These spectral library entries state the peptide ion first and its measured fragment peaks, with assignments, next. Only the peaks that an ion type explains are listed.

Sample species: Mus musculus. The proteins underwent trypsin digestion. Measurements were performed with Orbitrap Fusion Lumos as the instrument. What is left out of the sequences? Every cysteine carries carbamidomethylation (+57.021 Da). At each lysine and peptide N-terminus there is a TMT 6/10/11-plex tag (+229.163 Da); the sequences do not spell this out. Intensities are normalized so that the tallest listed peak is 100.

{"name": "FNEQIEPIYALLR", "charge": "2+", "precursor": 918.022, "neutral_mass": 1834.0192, "MZ": [990.51, 974.57, 962.52, 861.47, 845.53, 748.38, 620.33, 592.33, 491.28, 377.24, 349.24, 271.18, 230.17, 175.12, 136.08, 120.08], "RelativeIntensity": [17, 4, 4, 5, 14, 15, 6, 3, 7, 5, 3, 3, 100, 15, 11, 6], "assignment": ["b6+", "y8+", "a6+", "b5+", "y7+", "b4+", "b3+", "a3+", "b2+", "b1+", "a1+", "y2-NH3+", "cleaved tag", "y1+", "imm(Y)", "imm(F)"]}
Confidence in the match: 0.99

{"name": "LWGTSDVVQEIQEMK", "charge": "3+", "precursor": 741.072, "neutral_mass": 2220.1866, "MZ": [1345.70, 1344.70, 1215.66, 1134.60, 1087.60, 1059.61, 1006.55, 988.53, 960.54, 889.46, 877.50, 871.45, 774.44, 764.42, 747.39, 746.41, 687.40, 636.36, 618.35, 586.36, 558.36, 529.33, 507.32, 376.28, 373.71, 371.19, 359.25, 357.18, 353.18, 343.26, 315.26, 258.11, 242.15, 240.10, 230.17, 230.11, 228.13, 203.07, 159.09], "RelativeIntensity": [3, 2, 4, 3, 15, 2, 5, 40, 6, 100, 7, 4, 5, 21, 9, 3, 10, 22, 4, 8, 2, 11, 36, 45, 4, 3, 2, 2, 2, 21, 7, 15, 4, 6, 46, 7, 8, 4, 2], "assignment": ["b10+ iso1", "b10+", "b9+", "y7+", "b8+", "a8+", "y6+", "b7+", "a7+", "b6+", "y5+", "b6-H2O+", "b5+", "y4+", "y4-NH3+", "y4-H2O+", "b4+", "y3+", "y3-H2O+", "b3+", "a3+", "b2+", "y2+", "y1+", "y4-H2O++", "internal QEI", "y1-NH3+", "internal VQE", "internal QEI-H2O", "b1+", "a1+", "internal QE", "internal IQ", "internal QE-H2O", "cleaved tag", "internal QE-CO", "internal VQ", "internal SD", "imm(W)"]}
Confidence in the match: 0.99

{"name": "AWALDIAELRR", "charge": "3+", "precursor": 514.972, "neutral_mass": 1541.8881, "MZ": [1039.59, 970.56, 968.55, 900.52, 899.52, 872.49, 855.47, 786.44, 757.47, 740.44, 671.41, 644.39, 627.36, 621.85, 573.35, 558.32, 556.32, 530.33, 528.81, 493.29, 487.29, 470.27, 459.29, 444.30, 436.75, 427.28, 379.24, 322.70, 301.21, 273.21, 270.19, 258.12, 230.17, 230.13, 229.12, 222.66, 201.12, 185.13, 175.12, 159.09, 158.09, 157.13], "RelativeIntensity": [4, 4, 6, 4, 3, 8, 11, 71, 5, 10, 10, 12, 24, 6, 5, 62, 10, 7, 5, 5, 35, 4, 7, 14, 3, 8, 45, 9, 31, 10, 3, 9, 100, 6, 4, 22, 4, 4, 59, 33, 5, 4], "assignment": ["y9-NH3+", "b7+", "y8-NH3+", "b6+ iso1", "b6+", "y7+", "y7-NH3+", "b5+", "y6+", "y6-NH3+", "b4+", "y5+", "y5-NH3+", "y10++", "y4+", "b3+", "y4-NH3+", "a3+", "y9++", "y8++", "b2+", "internal AELR", "a2+", "y3+", "y7++", "y3-NH3+", "y6++", "y5++", "b1+", "a1+", "internal LR", "internal WA", "cleaved tag", "internal WA-CO", "internal LD", "y3++", "internal LD-CO", "internal AL", "y1+", "imm(W)", "y1-NH3+", "internal AL-CO"]}
Confidence in the match: 0.98

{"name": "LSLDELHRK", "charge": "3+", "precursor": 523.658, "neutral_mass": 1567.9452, "MZ": [1226.71, 1009.57, 900.53, 872.53, 787.44, 765.50, 759.45, 658.40, 652.41, 613.86, 605.35, 597.35, 570.34, 543.37, 517.98, 515.38, 515.35, 513.80, 456.29, 447.77, 447.28, 430.29, 391.76, 383.25, 376.28, 343.26, 335.22, 326.71, 315.26, 266.69, 230.17], "RelativeIntensity": [3, 3, 15, 6, 39, 3, 11, 60, 17, 20, 4, 5, 3, 9, 10, 3, 18, 3, 50, 4, 5, 21, 23, 4, 48, 16, 6, 17, 12, 4, 100], "assignment": ["y8+", "y6-NH3+", "b6+", "a6+", "b5+", "y4-NH3+", "a5+", "b4+", "y3-NH3+", "y8++", "y8-NH3++", "b8++", "y7++", "b3+", "parent-NH3+++", "a3+", "y2-NH3+", "y6++", "y5++", "y5-NH3++", "y5-H2O++", "b2+", "y4++", "y4-NH3++", "y1+", "b1+", "y3++", "y3-NH3++", "a1+", "y2++", "cleaved tag"]}
Confidence in the match: 0.99

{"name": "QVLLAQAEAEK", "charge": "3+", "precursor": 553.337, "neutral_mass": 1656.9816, "MZ": [953.60, 904.49, 887.47, 882.56, 854.57, 776.44, 758.43, 754.50, 726.51, 705.40, 687.39, 683.47, 655.47, 576.36, 570.38, 558.35, 542.39, 505.32, 487.31, 457.30, 443.75, 429.30, 376.28, 358.23, 330.23, 329.15, 313.19, 311.14, 272.12, 271.14, 254.11, 244.16, 230.17, 201.09, 200.10, 185.13, 183.08, 173.09, 172.11, 157.13], "RelativeIntensity": [2, 2, 3, 9, 1, 20, 1, 35, 2, 23, 8, 85, 5, 47, 100, 2, 6, 37, 9, 57, 2, 7, 45, 24, 4, 1, 2, 2, 1, 2, 2, 4, 25, 9, 14, 3, 8, 7, 3, 2], "assignment": ["b7+", "y6+", "y6-NH3+", "b6+", "a6+", "y5+", "y5-H2O+", "b5+", "a5+", "y4+", "y4-H2O+", "b4+", "a4+", "y3+", "b3+", "y3-H2O+", "a3+", "y2+", "y2-H2O+", "b2+", "y6-H2O++", "a2+", "y1+", "b1+", "a1+", "internal QAE", "internal LAQ", "internal QAE-H2O", "internal AEA", "internal AQA", "internal AEA-H2O", "y2-H2O++", "cleaved tag", "internal AE", "internal AQ", "internal LA", "internal AE-H2O", "internal AE-CO", "internal AQ-CO", "internal LA-CO"]}
Confidence in the match: 0.99

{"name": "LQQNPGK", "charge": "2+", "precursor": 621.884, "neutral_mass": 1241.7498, "MZ": [900.51, 883.48, 867.49, 810.47, 772.45, 755.43, 713.41, 696.39, 685.42, 644.39, 627.37, 613.37, 599.37, 571.38, 530.35, 512.34, 471.31, 443.32, 433.30, 376.28, 371.17, 343.25, 315.26, 257.12, 230.17], "RelativeIntensity": [10, 8, 3, 2, 9, 6, 33, 3, 12, 21, 6, 12, 23, 10, 82, 2, 31, 6, 9, 17, 2, 32, 25, 2, 100], "assignment": ["y6+", "y6-NH3+", "b6+", "b5+", "y5+", "y5-NH3+", "b4+", "b4-NH3+", "a4+", "y4+", "y4-NH3+", "parent-NH3++", "b3+", "a3+", "y3+", "y3-H2O+", "b2+", "a2+", "y2+", "y1+", "internal QQN", "b1+", "a1+", "internal QQ", "cleaved tag"]}
Confidence in the match: 0.99